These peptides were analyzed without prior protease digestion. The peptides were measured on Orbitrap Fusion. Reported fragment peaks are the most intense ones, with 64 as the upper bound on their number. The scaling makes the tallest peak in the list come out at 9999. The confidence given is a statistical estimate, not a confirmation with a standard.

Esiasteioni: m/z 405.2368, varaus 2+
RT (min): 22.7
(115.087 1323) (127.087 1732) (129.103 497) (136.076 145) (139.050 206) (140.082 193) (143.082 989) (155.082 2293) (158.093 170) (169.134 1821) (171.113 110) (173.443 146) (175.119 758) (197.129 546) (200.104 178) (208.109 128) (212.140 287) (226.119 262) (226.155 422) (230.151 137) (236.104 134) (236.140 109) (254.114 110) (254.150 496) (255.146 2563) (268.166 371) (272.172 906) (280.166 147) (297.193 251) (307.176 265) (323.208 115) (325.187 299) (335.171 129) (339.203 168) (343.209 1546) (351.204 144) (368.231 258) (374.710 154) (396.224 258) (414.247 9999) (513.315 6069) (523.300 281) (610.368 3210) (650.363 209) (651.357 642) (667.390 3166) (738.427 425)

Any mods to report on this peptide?
No, there is none to report.

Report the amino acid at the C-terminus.
Residue: arginine (R).

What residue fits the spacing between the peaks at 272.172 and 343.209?
Gap of 71.037 observed, consistent with residue mass 71.037 for alanine (A).

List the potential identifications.
1) AAGPVAAPR | confident, 99%

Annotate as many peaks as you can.
414.247 = y4+; 513.315 = y5+; 610.368 = y6+; 667.390 = y7+; 255.146 = y2-NH3+; 155.082 = int GP; 169.134 = int PV-CO; 127.087 = int GP-CO; 343.209 = y3+; 115.087 = a2+; 143.082 = b2+; 272.172 = y2+; 175.119 = y1+; 197.129 = int PV; 254.150 = int GPV; 738.427 = y8+; 268.166 = int PVA; 325.187 = int AGPV; 226.119 = int AGP; 368.231 = a5+; 396.224 = b5+; 650.363 = y7-NH3+; 200.104 = b3+; 158.093 = y1-NH3+; 339.203 = int PVAA; 171.113 = int VA

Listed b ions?
b2, b3 and b5.

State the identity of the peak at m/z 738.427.
m/z 738.427 = y8+; the last 8 residues (AGPVAAPR), charge 1+.

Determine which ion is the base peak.
The ion y4+ accounts for m/z 414.247: the last 4 residues (AAPR), charge 1+.